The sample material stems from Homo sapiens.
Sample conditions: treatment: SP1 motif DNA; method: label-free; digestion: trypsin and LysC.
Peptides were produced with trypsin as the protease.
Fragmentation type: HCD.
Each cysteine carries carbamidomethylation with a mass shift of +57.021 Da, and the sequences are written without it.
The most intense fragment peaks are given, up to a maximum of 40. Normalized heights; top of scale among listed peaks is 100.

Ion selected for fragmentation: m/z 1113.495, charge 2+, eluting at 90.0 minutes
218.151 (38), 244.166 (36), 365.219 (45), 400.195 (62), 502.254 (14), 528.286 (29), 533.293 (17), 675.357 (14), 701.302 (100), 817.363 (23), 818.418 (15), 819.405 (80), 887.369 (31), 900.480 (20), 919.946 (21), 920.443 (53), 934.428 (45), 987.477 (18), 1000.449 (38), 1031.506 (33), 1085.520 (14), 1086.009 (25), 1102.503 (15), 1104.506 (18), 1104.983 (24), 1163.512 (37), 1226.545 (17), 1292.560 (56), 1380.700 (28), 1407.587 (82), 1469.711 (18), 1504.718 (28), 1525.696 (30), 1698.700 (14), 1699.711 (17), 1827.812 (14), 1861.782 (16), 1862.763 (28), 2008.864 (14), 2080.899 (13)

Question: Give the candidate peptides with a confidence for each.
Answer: RQDWDGELYEN[+0.9840]GSFYFAK
Estimated confidence: confident
Other possibilities: none found

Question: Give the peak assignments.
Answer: {"218.151": "y2", "365.219": "y3", "400.195": "b3", "528.286": "y4", "675.357": "y5", "701.302": "b5", "819.405": "y7", "887.369": "b7", "934.428": "y8", "1000.449": "b8", "1104.506": "precursor-H2O²⁺", "1104.983": "precursor-NH3²⁺", "1163.512": "b9", "1226.545": "y10", "1292.560": "b10", "1407.587": "b11", "1525.696": "y13", "1698.700": "b14", "1699.711": "b14 M+1", "1861.782": "b15", "2008.864": "b16"}

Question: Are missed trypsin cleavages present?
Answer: 1 altogether: after R1.

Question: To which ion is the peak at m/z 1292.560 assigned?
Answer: m/z 1292.560 is due to b10, that is, the first 10 residues (RQDWDGELYE), charge 1+.

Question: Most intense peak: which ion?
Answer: m/z: 701.302 | Ion: b5 | Description: the first 5 residues (RQDWD), charge 1+